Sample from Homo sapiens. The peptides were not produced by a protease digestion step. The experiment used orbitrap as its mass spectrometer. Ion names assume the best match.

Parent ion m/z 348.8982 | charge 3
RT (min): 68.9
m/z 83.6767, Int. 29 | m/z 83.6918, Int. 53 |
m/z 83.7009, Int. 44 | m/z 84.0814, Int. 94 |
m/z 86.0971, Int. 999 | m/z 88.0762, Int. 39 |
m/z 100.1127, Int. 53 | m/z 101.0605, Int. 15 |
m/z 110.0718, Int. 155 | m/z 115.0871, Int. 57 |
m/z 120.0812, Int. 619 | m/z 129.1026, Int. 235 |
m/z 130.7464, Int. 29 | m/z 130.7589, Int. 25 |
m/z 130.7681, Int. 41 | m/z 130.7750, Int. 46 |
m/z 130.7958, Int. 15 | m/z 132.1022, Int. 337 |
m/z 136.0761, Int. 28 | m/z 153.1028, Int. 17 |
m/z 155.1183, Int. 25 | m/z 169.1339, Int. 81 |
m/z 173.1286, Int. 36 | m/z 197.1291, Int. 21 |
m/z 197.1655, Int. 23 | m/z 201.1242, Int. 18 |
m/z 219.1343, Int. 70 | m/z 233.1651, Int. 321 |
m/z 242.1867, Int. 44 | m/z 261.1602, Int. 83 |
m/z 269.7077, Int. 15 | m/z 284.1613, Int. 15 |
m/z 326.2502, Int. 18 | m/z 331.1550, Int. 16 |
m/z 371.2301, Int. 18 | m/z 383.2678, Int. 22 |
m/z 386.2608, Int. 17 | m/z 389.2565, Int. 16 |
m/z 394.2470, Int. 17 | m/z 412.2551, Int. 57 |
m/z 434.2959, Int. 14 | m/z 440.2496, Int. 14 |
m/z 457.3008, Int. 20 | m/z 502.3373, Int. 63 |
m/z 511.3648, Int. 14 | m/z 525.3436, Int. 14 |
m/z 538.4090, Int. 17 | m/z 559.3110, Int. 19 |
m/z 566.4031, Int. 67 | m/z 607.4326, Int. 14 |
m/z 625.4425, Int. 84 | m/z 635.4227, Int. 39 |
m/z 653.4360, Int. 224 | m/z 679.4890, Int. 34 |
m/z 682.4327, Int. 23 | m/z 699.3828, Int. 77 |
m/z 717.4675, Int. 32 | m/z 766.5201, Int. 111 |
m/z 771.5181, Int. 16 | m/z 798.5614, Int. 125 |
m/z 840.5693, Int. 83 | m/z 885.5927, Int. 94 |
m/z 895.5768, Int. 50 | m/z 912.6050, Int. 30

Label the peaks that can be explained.
132.1022 y1, 219.1343 y2, 261.1602 b2, 389.2565 b3, 502.3373 b4, 457.3008 b8^2+, 201.1242 y2-18, 525.3436 y5-18, 766.5201 y7-18, 895.5768 b8-18, 233.1651 a2, 169.1339 PV-28 internal, 197.1291 PV internal, 242.1867 LK internal, 284.1613 PVS internal, 412.2551 KPVS internal, 84.0814 Imm-K-17, 86.0971 Imm-L/I, 120.0812 Imm-F

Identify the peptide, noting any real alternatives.
FLKIKPVSL
Match confidence: 0.99
Other candidates: none found